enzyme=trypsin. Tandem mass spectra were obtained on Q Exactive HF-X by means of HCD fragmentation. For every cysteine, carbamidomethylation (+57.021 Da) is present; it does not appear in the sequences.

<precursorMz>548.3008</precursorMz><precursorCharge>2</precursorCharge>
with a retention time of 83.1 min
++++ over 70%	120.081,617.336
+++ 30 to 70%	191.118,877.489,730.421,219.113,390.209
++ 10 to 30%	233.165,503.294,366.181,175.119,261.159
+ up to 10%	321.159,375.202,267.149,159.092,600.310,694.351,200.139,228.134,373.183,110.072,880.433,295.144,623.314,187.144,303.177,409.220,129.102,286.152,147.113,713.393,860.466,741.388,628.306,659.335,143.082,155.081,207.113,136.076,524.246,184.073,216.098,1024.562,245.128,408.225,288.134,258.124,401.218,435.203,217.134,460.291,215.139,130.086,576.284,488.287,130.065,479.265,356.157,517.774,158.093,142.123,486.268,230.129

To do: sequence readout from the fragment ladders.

The precursor m/z of 548.3008 at charge 2+ translates to a neutral mass of 1094.587 Da.

y fragments, read from the C-terminus, starting with one water and one proton (19.018):
y1 175.119: +156.101 = R
y2 303.177: +128.058 = Q
y3 390.209: +87.032 = S
y4 503.294: +113.085 = L/I
y5 617.336: +114.042 = N
y6 730.421: +113.085 = L/I
y7 877.489: +147.068 = F
y8 1024.562: +147.073 = F
Remaining mass between the last y ion and MH+: 71.03 = A

b series, N-terminal end first, starting from the mass of a proton (1.007):
b2 219.113: +218.106 = possibly A + F
b3 366.181: +147.068 = F
b4 479.265: +113.084 = L/I

The match is the peptide AFFLNISQR. Its calculated mass is 1094.587 Da. The masses do not tell L from I, so that choice is not read from the ladders.

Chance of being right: 99%
Ion assignments:
120.081	imm. F
617.336	y5
191.118	a2
877.489	y7
730.421	y6
219.113	b2
390.209	y3
233.165	internal FL-28
503.294	y4
366.181	b3
175.119	y1
261.159	internal FL
375.202	internal FLN
267.149	internal FF-28
600.310	y5-17
200.139	internal LN-28
228.134	internal LN
373.183	y3-17
295.144	internal FF
303.177	y2
286.152	y2-17
713.393	y6-17
860.466	y7-17
216.098	internal SQ
1024.562	y8
408.225	internal FFL
576.284	b5-17
488.287	internal FLNI
479.265	b4
158.093	y1-17
486.268	y4-17